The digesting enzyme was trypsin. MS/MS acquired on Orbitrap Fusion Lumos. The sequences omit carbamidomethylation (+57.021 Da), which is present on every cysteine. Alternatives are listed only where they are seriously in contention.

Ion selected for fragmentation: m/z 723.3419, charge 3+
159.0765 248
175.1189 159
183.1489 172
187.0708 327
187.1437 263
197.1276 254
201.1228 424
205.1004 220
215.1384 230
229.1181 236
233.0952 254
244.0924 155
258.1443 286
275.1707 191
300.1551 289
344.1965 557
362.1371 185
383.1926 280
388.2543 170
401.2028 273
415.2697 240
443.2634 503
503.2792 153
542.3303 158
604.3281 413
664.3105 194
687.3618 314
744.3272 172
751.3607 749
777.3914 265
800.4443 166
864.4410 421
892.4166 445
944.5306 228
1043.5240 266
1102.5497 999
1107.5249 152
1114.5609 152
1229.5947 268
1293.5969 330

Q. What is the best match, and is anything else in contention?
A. DAITMETLDADQIM[Oxidation]TDIQK [confident, 99%]

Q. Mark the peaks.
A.
159.0765  a2
187.0708  b2
258.1443  y2-NH3
275.1707  y2
300.1551  b3
362.1371  internal TME
383.1926  b4-H2O
388.2543  y3
401.2028  b4
503.2792  y4
604.3281  y5
687.3618  y6-CH4SO
744.3272  b7-H2O
751.3607  y6
800.4443  y7-CH4SO
864.4410  y7
1107.5249  y9
1229.5947  y11-CH4SO
1293.5969  y11

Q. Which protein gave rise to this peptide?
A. Amine oxidase domain-containing protein (g.28406, A0A1B6GBZ3, Cuerna arida), residues 427 to 445.

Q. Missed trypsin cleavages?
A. None.